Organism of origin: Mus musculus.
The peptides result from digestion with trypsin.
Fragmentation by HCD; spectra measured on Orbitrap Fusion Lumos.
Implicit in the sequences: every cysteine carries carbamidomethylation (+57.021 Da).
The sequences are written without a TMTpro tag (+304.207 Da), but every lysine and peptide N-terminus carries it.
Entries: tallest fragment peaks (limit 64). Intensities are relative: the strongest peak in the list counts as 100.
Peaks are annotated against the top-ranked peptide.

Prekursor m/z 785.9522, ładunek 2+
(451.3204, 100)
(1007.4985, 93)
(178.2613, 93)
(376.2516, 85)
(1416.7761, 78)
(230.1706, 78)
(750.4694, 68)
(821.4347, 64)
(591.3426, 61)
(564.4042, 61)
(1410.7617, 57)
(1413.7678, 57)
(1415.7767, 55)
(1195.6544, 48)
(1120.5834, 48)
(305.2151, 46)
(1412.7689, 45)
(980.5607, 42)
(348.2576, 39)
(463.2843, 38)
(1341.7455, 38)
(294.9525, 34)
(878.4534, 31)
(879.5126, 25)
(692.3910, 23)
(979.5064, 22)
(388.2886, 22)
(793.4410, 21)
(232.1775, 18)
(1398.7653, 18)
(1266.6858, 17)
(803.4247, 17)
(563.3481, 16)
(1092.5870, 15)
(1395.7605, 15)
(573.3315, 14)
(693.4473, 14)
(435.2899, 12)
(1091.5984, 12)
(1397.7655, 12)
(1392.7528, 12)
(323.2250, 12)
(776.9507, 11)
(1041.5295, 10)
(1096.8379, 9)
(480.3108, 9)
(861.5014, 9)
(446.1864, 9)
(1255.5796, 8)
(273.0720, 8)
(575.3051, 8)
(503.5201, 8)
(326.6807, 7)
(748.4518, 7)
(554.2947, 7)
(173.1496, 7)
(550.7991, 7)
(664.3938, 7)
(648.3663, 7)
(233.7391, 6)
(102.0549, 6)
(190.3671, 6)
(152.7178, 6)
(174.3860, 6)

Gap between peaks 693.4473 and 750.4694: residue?
A difference of 57.0221 is observed; it matches glycine (G), residue mass 57.0215.

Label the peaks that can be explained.
- imm(E), 102.0549
- cleaved tag, 305.2151
- a1, 348.2576
- b1, 376.2516
- a2, 435.2899
- internal SQTE, 446.1864
- y1, 451.3204
- b2, 463.2843
- a3, 563.3481
- y2, 564.4042
- b3-H2O, 573.3315
- b3, 591.3426
- a4, 664.3938
- b4, 692.3910
- y3, 693.4473
- y4, 750.4694
- prec-H2O^2, 776.9507
- a5, 793.4410
- b5-H2O, 803.4247
- b5, 821.4347
- y5-H2O, 861.5014
- b6, 878.4534
- y5, 879.5126
- a7, 979.5064
- y6, 980.5607
- b7, 1007.4985
- y7-NH3, 1091.5984
- a8, 1092.5870
- b8, 1120.5834
- y8, 1195.6544

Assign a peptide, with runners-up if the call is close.
ASQTEGELK (0.99)

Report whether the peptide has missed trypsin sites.
No.